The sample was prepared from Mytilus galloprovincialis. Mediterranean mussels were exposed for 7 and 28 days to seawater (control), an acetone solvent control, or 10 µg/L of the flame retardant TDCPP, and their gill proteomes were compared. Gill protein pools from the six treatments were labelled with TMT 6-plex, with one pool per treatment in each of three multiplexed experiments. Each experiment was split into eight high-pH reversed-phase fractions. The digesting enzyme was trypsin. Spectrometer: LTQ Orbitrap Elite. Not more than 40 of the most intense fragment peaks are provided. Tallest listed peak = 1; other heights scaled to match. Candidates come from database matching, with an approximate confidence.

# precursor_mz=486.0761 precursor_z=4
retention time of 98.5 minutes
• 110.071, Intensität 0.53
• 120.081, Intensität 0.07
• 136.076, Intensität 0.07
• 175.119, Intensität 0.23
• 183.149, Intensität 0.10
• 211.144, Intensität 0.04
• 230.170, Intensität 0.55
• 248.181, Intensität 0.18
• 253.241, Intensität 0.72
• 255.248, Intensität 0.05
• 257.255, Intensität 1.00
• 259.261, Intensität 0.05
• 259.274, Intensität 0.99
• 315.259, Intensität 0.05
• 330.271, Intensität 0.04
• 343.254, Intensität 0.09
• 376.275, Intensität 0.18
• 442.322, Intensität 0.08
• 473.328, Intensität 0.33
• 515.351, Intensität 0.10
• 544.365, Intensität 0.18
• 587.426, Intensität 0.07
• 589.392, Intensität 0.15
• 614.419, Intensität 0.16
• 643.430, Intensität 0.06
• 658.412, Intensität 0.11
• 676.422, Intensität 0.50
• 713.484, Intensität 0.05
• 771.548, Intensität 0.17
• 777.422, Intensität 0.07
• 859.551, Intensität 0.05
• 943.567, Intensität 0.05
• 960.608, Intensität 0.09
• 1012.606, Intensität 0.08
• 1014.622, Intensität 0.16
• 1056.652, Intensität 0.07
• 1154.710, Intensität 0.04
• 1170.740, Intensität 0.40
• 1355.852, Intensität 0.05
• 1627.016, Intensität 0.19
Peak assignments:
175.119  y1
230.170  whole tag
515.351  y2-NH3
587.426  b1
614.419  y3-NH3
713.484  y4-NH3
771.548  b3
859.551  y5
943.567  y6-NH3
960.608  y6
1056.652  y7-NH3
1170.740  y8
Possible sequences:
  [TMT6plex]-K[TMT6plex]ALPLTEVVK[TMT6plex]R (confidence 99%)
Mods: a TMT 6/10/11-plex tag on the N-terminus, a TMT 6/10/11-plex tag on K1 and a TMT 6/10/11-plex tag on K10
Calculated monoisotopic mass: 1940.2755 Da
Matched intensity: 24%
Bonds covered: 5 of 10
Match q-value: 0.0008
From protein: E1 ubiquitin-activating enzyme (MGAL_10B049942, A0A8B6GA17)
Organism: Mytilus galloprovincialis
Precursor neutral mass: 1940.275 Da
Order not shown by the fragments: A2-L3, P4-L5, E7-K10